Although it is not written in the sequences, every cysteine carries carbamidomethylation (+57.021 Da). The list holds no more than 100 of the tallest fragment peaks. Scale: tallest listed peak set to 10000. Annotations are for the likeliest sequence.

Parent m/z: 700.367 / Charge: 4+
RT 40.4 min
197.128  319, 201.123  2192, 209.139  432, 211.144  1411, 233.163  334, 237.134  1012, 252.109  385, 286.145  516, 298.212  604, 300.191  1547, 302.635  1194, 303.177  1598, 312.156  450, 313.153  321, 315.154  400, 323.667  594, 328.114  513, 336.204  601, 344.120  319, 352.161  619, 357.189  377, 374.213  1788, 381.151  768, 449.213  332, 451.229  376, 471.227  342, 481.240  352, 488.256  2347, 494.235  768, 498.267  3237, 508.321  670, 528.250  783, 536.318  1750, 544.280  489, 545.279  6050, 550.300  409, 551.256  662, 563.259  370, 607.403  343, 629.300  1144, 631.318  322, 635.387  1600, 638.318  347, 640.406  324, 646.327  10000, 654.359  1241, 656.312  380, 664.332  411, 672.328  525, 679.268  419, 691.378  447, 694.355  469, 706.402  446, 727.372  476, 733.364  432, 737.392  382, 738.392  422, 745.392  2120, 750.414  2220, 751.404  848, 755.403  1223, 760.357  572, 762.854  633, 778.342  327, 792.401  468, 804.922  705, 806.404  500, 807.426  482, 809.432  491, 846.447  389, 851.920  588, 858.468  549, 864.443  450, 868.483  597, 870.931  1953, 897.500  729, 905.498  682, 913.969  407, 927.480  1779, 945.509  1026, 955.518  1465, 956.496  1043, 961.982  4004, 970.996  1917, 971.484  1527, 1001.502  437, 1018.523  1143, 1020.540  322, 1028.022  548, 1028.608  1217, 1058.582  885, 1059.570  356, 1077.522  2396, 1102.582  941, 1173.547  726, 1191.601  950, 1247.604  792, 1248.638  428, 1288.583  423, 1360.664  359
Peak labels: 201.123 b2 | 209.139 internal-VH-CO | 237.134 internal-VH | 252.109 internal-GGH | 300.191 b3 | 303.177 y3 | 312.156 internal-VDP | 315.154 y7-NH3++ | 323.667 y7++ | 328.114 internal-DPD | 336.204 internal-VVH | 352.161 internal-HVD | 357.189 y4-NH3 | 374.213 y4 | 381.151 internal-GGHE | 449.213 internal-HVDP | 451.229 internal-VHVD | 471.227 y5-NH3 | 488.256 y5 | 508.321 a5 | 528.250 y6-NH3 | 536.318 b5 | 545.279 y6 | 629.300 y7-NH3 | 635.387 b6 | 646.327 y7 | 727.372 y8-H2O | 745.392 y8 | 750.414 b7 | 804.922 y17++ | 806.404 b16++ | 858.468 y9 | 870.931 b17++ | 927.480 b18++ | 945.509 y10 | 961.982 b19-H2O++ | 970.996 b19++ | 1018.523 b20-H2O++ | 1058.582 y11 | 1077.522 b10 | 1191.601 y24-H2O++ | 1248.638 b25++
Top hit: SLVVHVDPDDLGLGGHELSLVTGNAGAR - 99%
Molecular formula: C120H196N36O41
Calculated monoisotopic mass: 2797.4359 Da
Share of listed intensity explained: 62%
From protein: Superoxide dismutase [Cu-Zn] (A0A068Y2L5)
Protein positions: 113-140
Species: Echinococcus multilocularis
Observed mass: 2797.439 Da

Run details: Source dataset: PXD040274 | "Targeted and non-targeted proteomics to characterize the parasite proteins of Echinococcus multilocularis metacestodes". The sample was prepared from Echinococcus multilocularis. The study characterises the proteome of in vitro grown Echinococcus multilocularis metacestodes, comparing vesicle tissue, vesicle fluid and conditioned culture medium, plus vesicle fluid from infected mice, and uses targeted proteomics to follow uptake of HA-tagged antigen B subunits. Conditions of this sample: material: metacestode vesicle tissue; method: nanoLC C18, Q Exactive, data-dependent label-free. The enzyme used for digestion was trypsin. The fragments were produced by HCD.